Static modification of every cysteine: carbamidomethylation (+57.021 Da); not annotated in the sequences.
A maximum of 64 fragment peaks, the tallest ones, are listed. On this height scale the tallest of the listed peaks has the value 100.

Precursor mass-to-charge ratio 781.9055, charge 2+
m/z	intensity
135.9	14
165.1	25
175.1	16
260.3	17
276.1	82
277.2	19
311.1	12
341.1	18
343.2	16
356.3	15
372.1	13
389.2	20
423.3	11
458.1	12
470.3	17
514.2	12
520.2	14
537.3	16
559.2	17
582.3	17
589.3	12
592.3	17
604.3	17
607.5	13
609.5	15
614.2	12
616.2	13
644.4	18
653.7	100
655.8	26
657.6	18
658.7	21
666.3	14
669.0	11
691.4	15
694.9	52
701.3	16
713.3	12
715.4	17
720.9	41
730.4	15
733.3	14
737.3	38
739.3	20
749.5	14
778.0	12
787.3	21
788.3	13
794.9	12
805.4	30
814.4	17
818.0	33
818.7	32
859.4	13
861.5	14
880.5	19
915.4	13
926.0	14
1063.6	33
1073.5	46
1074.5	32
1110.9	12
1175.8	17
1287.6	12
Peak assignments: 260.3 = y(2) +IK, 604.3 = y(5) +TNE, 733.3 = y(6) +E, 861.5 = y(7) +K, 1073.5 = y(9) +PD, 537.3 = y(9)++, 1287.6 = y(11) +LT, 644.4 = y(11)++, 276.1 = b(2) +FQ, 715.4 = y(6)-H2O, 559.2 = a(5), 372.1 = b(3)-NH3 or y(3)-NH3, 389.2 = b(3) or y(3), 1074.5 = y(9) iso1
Candidate peptides:
#1 FQLTPDKETNEIK [99%]
Mods: none
Chemical formula: C69H111N17O24
Monoisotopic mass: 1561.7988 Da
Share of listed intensity explained: 25%
Cleavages seen: 6 of 12
From protein: SSS sodium solute transporter superfamily (Tery_3406, Q10Z17)
Position in protein: 340-352
Observed mass: 1561.796 Da

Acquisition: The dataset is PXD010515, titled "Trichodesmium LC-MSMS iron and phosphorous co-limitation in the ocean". Sample source (organism): Trichodesmium erythraeum IMS101. Digestion enzyme: trypsin. Measured on Orbitrap Fusion. The fragment scans are low resolution (about ±0.5 m/z).